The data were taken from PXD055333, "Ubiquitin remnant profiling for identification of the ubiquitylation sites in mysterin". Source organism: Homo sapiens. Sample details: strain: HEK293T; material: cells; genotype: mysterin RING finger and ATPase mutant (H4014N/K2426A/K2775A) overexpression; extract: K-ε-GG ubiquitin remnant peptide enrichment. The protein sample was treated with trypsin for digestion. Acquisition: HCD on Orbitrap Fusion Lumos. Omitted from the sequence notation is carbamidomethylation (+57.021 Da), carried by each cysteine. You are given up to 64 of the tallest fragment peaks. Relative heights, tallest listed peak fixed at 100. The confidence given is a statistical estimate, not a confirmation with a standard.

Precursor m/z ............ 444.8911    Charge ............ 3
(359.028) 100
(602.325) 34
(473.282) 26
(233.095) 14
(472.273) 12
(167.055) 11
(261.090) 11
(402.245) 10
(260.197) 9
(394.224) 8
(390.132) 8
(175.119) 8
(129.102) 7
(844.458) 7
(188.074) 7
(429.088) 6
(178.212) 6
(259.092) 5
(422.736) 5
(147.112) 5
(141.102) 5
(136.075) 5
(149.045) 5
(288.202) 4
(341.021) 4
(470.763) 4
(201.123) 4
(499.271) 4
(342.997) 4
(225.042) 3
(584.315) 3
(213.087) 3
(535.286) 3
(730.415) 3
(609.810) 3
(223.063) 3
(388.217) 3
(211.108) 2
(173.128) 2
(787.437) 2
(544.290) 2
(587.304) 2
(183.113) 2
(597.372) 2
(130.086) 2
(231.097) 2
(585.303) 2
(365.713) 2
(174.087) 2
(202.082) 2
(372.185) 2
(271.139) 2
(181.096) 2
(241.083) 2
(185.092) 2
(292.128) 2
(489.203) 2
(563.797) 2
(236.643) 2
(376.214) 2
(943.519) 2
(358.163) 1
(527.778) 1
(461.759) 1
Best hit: MEEVK[+114.0429]EANIR (prob. 0.99)
Mods: a diglycine remnant of ubiquitin on K5
Elemental formula: C54H93N17O20S
Calculated monoisotopic mass: 1331.6503 Da
Precursor error: +0.8 ppm
Bond coverage: 8 of 9
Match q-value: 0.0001
Source protein: Poly [ADP-ribose] polymerase 1 (PARP1, P09874)
Protein positions: 443-452
Protein's organism: Homo sapiens
Precursor neutral mass: 1331.651 Da
Order taken from the database: M1-E2
Identified fragments:
602.325  y5
473.282  y4
233.095  a2
472.273  y7++
261.090  b2
402.245  y3
390.132  b3
175.119  y1
844.458  y6
422.736  y6++
288.202  y2
584.315  y5-H2O
585.303  y5-NH3
489.203  b4
358.163  EEV internal